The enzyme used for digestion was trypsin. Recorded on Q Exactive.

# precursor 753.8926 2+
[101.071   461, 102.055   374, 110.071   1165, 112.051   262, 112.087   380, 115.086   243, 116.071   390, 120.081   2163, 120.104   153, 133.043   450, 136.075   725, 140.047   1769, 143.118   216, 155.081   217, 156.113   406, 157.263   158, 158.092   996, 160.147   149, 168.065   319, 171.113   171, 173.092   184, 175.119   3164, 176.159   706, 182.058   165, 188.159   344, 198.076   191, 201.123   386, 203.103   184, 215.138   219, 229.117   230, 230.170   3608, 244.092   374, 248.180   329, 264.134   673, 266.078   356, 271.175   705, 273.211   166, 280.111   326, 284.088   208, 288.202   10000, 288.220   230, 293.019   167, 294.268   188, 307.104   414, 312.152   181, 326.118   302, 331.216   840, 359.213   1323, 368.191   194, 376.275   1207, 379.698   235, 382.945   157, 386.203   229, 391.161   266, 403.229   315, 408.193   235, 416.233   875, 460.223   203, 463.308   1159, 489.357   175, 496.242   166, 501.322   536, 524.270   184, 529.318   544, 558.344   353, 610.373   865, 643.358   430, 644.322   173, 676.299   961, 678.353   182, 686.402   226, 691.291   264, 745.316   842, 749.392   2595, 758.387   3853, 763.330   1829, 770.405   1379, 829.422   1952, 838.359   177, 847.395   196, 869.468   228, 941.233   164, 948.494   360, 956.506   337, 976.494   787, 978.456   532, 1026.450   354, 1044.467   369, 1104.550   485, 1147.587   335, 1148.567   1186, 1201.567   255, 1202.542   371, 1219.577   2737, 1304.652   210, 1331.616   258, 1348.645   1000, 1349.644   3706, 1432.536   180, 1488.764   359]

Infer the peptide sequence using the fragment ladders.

Converting the precursor at m/z 753.8926 (2+) to neutral mass gives 1505.771 Da.

y series, C-terminal residue first, counted from water plus a proton (19.018):
y1 175.119: +156.101 = R
y2 288.202: +113.083 = L/I
y3 403.229: +115.027 = D
y5 678.353: +275.124 = a gap consistent with F + Q
y6 749.392: +71.039 = A
y8 978.456: +229.064 = a gap consistent with D + N
y10 1148.567: +170.111 = a gap consistent with A + V, or G + L/I
Step from the final y ion to the whole peptide (MH+): 358.21 = E with the terminal +229.16

b series read N-terminus first; origin at a proton (1.007):
b1 359.213: +358.206 = E with the terminal +229.16
b2 416.233: +57.020 = G
b3 529.318: +113.085 = L/I
b4 643.358: +114.040 = N
b5 758.387: +115.029 = D
b6 829.422: +71.035 = A
b7 976.494: +147.072 = F
b8 1104.550: +128.056 = Q
b9 1219.577: +115.027 = D
Remaining mass between the last b ion and MH+ - H2O: 269.19 = a gap consistent with L/I + R

The matched peptide is [TMT6plex]-EGLNDAFQDLR, calculated mass 1505.768 Da. The ladders do not distinguish L from I.

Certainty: firm, 99%
Ions assigned: Imm-Q 101.07; Imm-E 102.06; Imm-R-NH3 112.09; Imm-F 120.08; internal GL-CO 143.12; y1-NH3 158.09; internal GL 171.11; y1 175.12; internal DL-CO 201.12; internal DL 229.12; intact tag 230.17; internal QD 244.09; y2-NH3 271.18; y2 288.20; a1 331.22; b1 359.21; y3-NH3 386.20; internal FQD 391.16; y3 403.23; b2 416.23; a3 501.32; b3 529.32; b4 643.36; y5 678.35; y6 749.39; b5 758.39; b6 829.42; y7-NH3 847.40; a7 948.49; b7 976.49; y8 978.46; b8 1104.55; y10 1148.57; b9-H2O 1201.57; b9-NH3 1202.54; b9 1219.58